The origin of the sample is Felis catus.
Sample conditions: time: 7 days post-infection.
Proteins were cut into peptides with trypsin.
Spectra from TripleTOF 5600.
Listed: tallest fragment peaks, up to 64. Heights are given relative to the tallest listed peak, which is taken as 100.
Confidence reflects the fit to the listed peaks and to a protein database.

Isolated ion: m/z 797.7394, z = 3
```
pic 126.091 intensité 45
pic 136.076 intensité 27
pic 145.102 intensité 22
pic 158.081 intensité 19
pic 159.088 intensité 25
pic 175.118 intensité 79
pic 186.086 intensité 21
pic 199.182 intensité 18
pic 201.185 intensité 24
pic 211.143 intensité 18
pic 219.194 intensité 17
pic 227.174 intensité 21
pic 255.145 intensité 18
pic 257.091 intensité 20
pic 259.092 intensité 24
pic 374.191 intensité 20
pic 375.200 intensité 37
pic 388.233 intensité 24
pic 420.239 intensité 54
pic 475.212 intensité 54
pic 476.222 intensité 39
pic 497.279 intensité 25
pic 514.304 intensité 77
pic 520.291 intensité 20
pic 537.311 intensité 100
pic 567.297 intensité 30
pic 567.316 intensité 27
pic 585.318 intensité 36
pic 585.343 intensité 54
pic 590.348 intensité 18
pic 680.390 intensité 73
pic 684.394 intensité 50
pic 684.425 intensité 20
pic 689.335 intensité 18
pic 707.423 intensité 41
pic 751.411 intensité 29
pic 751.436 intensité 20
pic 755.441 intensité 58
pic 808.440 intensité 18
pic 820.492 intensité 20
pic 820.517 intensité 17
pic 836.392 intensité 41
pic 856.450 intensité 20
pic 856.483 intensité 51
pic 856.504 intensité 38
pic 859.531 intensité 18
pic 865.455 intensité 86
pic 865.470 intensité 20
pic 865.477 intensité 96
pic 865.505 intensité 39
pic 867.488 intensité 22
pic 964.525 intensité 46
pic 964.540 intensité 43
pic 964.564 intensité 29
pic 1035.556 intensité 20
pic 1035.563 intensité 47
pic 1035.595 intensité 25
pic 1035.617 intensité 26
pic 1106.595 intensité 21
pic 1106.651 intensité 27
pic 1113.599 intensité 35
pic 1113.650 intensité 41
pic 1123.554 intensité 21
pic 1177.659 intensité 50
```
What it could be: {"[iTRAQ8plex]-TVNTFSQSVSSLFGEDNVR": 0.90}
Formula: C96[13C]7H163N28[15N]O36; Monoisotopic mass: 2390.2021 Da; Error: -2.4 ppm; Matched intensity: 9%; Backbone bonds with an ion: 6 of 18; Stretches of unproven order: T1-F5, S6-V9, S10-L12, G14-D16, N17-V18
Ions assigned:
```
pic 126.091 intensité 45 [n/a]
pic 136.076 intensité 27 [n/a]
pic 145.102 intensité 22 [n/a]
pic 158.081 intensité 19 [n/a]
pic 159.088 intensité 25 [n/a]
pic 175.118 intensité 79 [y_1]
pic 186.086 intensité 21 [n/a]
pic 199.182 intensité 18 [n/a]
pic 201.185 intensité 24 [n/a]
pic 211.143 intensité 18 [n/a]
pic 219.194 intensité 17 [n/a]
pic 227.174 intensité 21 [n/a]
pic 255.145 intensité 18 [n/a]
pic 257.091 intensité 20 [n/a]
pic 259.092 intensité 24 [n/a]
pic 374.191 intensité 20 [n/a]
pic 375.200 intensité 37 [n/a]
pic 388.233 intensité 24 [y_3]
pic 420.239 intensité 54 [n/a]
pic 475.212 intensité 54 [n/a]
pic 476.222 intensité 39 [n/a]
pic 497.279 intensité 25 [n/a]
pic 514.304 intensité 77 [n/a]
pic 520.291 intensité 20 [n/a]
pic 537.311 intensité 100 [n/a]
pic 567.297 intensité 30 [n/a]
pic 567.316 intensité 27 [n/a]
pic 585.318 intensité 36 [n/a]
pic 585.343 intensité 54 [n/a]
pic 590.348 intensité 18 [n/a]
pic 680.390 intensité 73 [n/a]
pic 684.394 intensité 50 [n/a]
pic 684.425 intensité 20 [n/a]
pic 689.335 intensité 18 [y_6]
pic 707.423 intensité 41 [n/a]
pic 751.411 intensité 29 [n/a]
pic 751.436 intensité 20 [n/a]
pic 755.441 intensité 58 [n/a]
pic 808.440 intensité 18 [n/a]
pic 820.492 intensité 20 [n/a]
pic 820.517 intensité 17 [n/a]
pic 836.392 intensité 41 [y_7]
pic 856.450 intensité 20 [n/a]
pic 856.483 intensité 51 [n/a]
pic 856.504 intensité 38 [n/a]
pic 859.531 intensité 18 [n/a]
pic 865.455 intensité 86 [n/a]
pic 865.470 intensité 20 [n/a]
pic 865.477 intensité 96 [n/a]
pic 865.505 intensité 39 [n/a]
pic 867.488 intensité 22 [b_5]
pic 964.525 intensité 46 [n/a]
pic 964.540 intensité 43 [n/a]
pic 964.564 intensité 29 [n/a]
pic 1035.556 intensité 20 [n/a]
pic 1035.563 intensité 47 [n/a]
pic 1035.595 intensité 25 [n/a]
pic 1035.617 intensité 26 [n/a]
pic 1106.595 intensité 21 [n/a]
pic 1106.651 intensité 27 [n/a]
pic 1113.599 intensité 35 [n/a]
pic 1113.650 intensité 41 [n/a]
pic 1123.554 intensité 21 [y_10]
pic 1177.659 intensité 50 [n/a]
```